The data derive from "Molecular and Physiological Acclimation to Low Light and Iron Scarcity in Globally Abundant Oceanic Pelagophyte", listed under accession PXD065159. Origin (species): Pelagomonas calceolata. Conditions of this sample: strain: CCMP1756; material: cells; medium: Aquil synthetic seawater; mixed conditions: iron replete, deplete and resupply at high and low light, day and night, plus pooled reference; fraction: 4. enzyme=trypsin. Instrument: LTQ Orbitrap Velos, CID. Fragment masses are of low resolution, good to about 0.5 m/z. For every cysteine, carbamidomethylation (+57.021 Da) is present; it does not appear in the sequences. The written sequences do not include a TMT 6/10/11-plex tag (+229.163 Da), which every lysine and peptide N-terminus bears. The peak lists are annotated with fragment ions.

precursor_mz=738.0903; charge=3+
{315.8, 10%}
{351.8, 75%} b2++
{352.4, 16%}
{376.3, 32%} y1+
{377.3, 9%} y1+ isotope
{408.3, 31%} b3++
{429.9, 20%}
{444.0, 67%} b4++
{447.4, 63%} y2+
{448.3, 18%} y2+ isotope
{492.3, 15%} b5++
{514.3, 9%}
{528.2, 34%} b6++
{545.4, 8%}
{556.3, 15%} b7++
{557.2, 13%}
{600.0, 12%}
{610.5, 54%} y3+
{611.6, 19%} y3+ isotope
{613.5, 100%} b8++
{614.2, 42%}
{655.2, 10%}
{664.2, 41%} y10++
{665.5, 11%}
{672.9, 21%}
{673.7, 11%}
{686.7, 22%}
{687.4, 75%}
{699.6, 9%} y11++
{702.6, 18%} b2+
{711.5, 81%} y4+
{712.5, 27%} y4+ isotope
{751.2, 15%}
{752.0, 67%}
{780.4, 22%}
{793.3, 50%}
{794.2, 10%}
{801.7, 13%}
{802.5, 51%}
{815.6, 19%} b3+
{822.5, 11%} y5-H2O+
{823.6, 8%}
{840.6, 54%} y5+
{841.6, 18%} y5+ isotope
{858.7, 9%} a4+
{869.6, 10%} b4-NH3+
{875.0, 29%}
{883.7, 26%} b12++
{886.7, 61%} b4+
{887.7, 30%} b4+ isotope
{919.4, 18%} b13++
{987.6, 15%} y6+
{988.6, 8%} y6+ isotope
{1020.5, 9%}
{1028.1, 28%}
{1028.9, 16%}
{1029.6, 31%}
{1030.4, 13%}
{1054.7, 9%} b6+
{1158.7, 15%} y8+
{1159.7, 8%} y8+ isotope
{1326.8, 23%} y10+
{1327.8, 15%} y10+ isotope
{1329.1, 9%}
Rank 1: KDLAPAGNFETYAK
Confidence: confident, 99%
PTMs: only the fixed ones
Calculated monoisotopic mass: 2211.2508 Da
Precursor error: -0.8 ppm
Explained intensity: 62%
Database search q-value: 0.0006
From protein: Uncharacterized protein (PCAL00307_LOCUS14643, A0A7S3ZZJ0)
Position in protein: 119-132
Neutral mass: 2211.249 Da